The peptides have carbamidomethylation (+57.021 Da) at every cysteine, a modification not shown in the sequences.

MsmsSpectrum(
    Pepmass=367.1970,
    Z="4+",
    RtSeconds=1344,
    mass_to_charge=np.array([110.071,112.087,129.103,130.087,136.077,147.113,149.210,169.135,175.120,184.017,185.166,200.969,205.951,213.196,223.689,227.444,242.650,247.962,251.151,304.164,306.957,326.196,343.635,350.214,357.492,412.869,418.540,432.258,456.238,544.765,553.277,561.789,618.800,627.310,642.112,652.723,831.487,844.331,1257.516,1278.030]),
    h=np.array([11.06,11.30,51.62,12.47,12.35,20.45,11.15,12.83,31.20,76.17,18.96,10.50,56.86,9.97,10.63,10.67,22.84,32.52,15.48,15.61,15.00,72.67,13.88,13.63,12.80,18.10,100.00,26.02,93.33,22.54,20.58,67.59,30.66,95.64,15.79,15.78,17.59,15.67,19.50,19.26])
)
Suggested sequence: VLMERNQYKER
Confidence: confident
Modifications: none
Formula: C62H104N20O19S
Calculated mass: 1464.7507 Da
Mass error: +5.6 ppm
Bonds covered: 6 of 10
Order taken from the database: E4-Y8
Fragment matches: 112.087 = R-NH3 immonium, 136.077 = Y immonium, 175.120 = y1, 185.166 = a2, 304.164 = y2, 326.196 = b3-H2O, 418.540 = y9³⁺, 432.258 = y3, 456.238 = y10³⁺, 553.277 = y8-NH3²⁺, 561.789 = y8²⁺, 618.800 = y9-NH3²⁺, 627.310 = y9²⁺

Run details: Biological source: Homo sapiens. Proteolysis was carried out with trypsin. Ion dissociation was performed by HCD.